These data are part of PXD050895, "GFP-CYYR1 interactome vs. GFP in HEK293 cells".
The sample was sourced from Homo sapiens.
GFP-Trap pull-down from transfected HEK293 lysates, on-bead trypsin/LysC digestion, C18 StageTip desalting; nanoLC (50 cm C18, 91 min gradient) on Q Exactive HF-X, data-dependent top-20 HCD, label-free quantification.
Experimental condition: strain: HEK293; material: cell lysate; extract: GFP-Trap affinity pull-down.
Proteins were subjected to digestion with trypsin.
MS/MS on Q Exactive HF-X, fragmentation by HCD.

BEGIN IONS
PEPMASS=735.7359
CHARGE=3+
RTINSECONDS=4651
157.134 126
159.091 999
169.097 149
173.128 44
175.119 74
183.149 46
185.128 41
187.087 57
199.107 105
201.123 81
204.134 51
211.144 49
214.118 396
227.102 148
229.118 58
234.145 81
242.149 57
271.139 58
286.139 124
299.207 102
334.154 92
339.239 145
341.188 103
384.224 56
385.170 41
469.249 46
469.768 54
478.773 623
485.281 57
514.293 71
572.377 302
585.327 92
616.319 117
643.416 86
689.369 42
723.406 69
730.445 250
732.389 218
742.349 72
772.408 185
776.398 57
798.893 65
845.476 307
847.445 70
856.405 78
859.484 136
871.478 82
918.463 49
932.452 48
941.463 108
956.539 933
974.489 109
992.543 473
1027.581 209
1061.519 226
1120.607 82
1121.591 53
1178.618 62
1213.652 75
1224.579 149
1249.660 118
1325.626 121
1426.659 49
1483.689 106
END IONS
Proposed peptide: KEDLVFIFWAPESAPLKSK
Estimated probability: 99%
Chemical formula: C106H161N23O28
Mass error: -1.0 ppm
Intensity explained: 65%
Cleavages seen: 12 of 18
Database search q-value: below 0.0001
Measured neutral mass: 2204.186 Da
Explained peaks: 234.145 -> y2+; 572.377 -> y5+; 643.416 -> y6+; 730.445 -> y7+; 859.484 -> y8+; 956.539 -> y9+; 478.773 -> y9++; 1027.581 -> y10+; 514.293 -> y10++; 1213.652 -> y11+; 187.087 -> b3++; 585.327 -> b5+; 732.389 -> b6+; 845.476 -> b7+; 992.543 -> b8+; 1178.618 -> b9+; 1249.660 -> b10+; 469.768 -> y9-H2O++; 169.097 -> internal AP; 183.149 -> internal PL-CO; 199.107 -> internal PE-CO; 201.123 -> internal DL-CO; 211.144 -> internal PL; 227.102 -> internal PE; 229.118 -> internal DL; 334.154 -> internal FW; 339.239 -> internal PLK; 385.170 -> internal APES; 159.091 -> imm(W)